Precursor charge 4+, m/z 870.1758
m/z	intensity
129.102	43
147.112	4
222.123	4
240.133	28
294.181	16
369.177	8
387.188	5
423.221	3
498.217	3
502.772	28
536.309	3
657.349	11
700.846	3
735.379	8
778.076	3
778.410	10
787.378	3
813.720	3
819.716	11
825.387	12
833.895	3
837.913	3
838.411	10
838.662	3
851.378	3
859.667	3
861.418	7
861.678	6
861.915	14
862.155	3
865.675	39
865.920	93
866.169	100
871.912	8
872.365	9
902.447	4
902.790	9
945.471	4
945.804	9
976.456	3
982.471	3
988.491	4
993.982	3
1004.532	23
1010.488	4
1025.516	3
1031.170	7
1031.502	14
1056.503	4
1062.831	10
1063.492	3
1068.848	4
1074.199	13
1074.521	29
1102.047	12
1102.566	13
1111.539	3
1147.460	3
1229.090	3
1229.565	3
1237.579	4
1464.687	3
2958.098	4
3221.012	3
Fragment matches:
866.17 precursor-NH3++++ isotope
865.92 precursor-NH3++++
129.10 y1-H2O+
865.68 precursor-H2O++++
240.13 b2-H2O+
502.77 y8++
1004.53 y8+
294.18 y2+
1031.50 y25+++ isotope
1074.20 y26+++
825.39 b20+++
1102.05 y18++
369.18 b3-H2O+
1031.17 y25+++
387.19 b3+
1237.58 b20++
147.11 y1+
837.91 y27++++
536.31 y4+
1147.46 b9+
423.22 y3+
498.22 b4-H2O+
993.98 b16++
Possible sequences:
  EKEEEELMEKPQKETKKDEDPENKIEFK	90%
Chemical formula: C149H241N37O56S; Mass error: -3.7 ppm; Share of listed intensity explained: 65%; Bond coverage: 11 of 27; Stretches of unproven order: E4-E9, P11-K16, K17-D20, P21-K24

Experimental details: The material is from Homo sapiens. Sample conditions: extract: whole proteome; method: triplex SILAC (light/medium/heavy), basic reversed-phase fractionation, Q Exactive; silac mix: light lenalidomide 1 uM, medium lenalidomide 10 uM, heavy DMSO; fraction: 07. Proteins were cut into peptides with trypsin. Fragment ions were generated by HCD.